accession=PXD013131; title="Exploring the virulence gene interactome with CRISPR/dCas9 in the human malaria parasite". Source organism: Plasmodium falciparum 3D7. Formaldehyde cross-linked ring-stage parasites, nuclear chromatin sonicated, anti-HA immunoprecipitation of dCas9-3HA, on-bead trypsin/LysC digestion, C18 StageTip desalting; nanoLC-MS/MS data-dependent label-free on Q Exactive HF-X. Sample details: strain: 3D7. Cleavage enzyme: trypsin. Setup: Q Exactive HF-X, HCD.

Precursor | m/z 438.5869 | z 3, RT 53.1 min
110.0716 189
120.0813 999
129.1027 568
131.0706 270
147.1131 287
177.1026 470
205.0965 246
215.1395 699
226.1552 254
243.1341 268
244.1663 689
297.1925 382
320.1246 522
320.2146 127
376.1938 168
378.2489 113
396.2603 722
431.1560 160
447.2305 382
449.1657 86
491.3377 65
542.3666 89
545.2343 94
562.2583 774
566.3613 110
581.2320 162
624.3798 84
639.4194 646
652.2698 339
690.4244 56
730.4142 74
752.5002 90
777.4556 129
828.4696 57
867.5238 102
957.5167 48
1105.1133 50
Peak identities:
147.1131  y(1)
244.1663  y(2)
542.3666  y(5)
639.4194  y(6)
320.2146  y(6) 2+
752.5002  y(7)
867.5238  y(8)
243.1341  b(2)
447.2305  b(4)
562.2583  b(5)
129.1027  y(1)-H2O
226.1552  y(2)-H2O
215.1395  a(2)
177.1026  internal GF-CO
205.0965  internal GF
297.1925  internal PAK
320.1246  internal GFD
396.2603  internal PAKV
449.1657  internal EGFD
120.0813  imm. F
Proposed peptide: IEGFDLPAKVPK, probability 0.99
Matched intensity: 80%
Backbone bonds with an ion: 7 of 11
Measured neutral mass: 1312.739 Da
Residues whose order the peaks leave open: I1-E2, G3-F4, A8-V10